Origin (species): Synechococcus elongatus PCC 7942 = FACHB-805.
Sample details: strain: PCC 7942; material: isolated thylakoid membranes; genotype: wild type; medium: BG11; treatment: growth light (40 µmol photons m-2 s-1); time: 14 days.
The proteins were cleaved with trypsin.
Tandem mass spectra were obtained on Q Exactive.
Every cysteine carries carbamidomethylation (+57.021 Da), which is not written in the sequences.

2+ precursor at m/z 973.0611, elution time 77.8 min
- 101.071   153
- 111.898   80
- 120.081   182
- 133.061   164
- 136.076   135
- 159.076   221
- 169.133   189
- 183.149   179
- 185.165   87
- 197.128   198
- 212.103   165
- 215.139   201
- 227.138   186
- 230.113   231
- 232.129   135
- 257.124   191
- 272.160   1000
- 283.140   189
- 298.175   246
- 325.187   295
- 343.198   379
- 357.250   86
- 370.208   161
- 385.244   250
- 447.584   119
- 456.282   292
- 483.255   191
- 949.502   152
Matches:
  SALIAPVPISPNAIQQIVN (confidence 0.90)
PTMs: none
Chemical formula: C88H149N23O26
Error: +1.7 ppm
Intensity explained: 48%
Cleavages seen: 6 of 18
Source protein: DUF1400 domain-containing protein (Synpcc7942_0391, Q31R96)
Protein's organism: Synechococcus elongatus
Precursor neutral mass: 1944.108 Da
Specificity: one end was not made by the enzyme
Order not fixed by the main ion series: S1-A2, P6-I17
Interpreted peaks:
- 101.071   153 "immonium Q"
- 111.898   80 "?"
- 120.081   182 "?"
- 133.061   164 "y(1)"
- 136.076   135 "?"
- 159.076   221 "b(2)"
- 169.133   189 "?"
- 183.149   179 "?"
- 185.165   87 "?"
- 197.128   198 "?"
- 212.103   165 "?"
- 215.139   201 "?"
- 227.138   186 "?"
- 230.113   231 "?"
- 232.129   135 "y(2)"
- 257.124   191 "?"
- 272.160   1000 "b(3)"
- 283.140   189 "internal-PNA"
- 298.175   246 "internal-PIS"
- 325.187   295 "?"
- 343.198   379 "?"
- 357.250   86 "a(4)"
- 370.208   161 "internal-IQQ"
- 385.244   250 "b(4)"
- 447.584   119 "?"
- 456.282   292 "b(5)"
- 483.255   191 "?"
- 949.502   152 "?"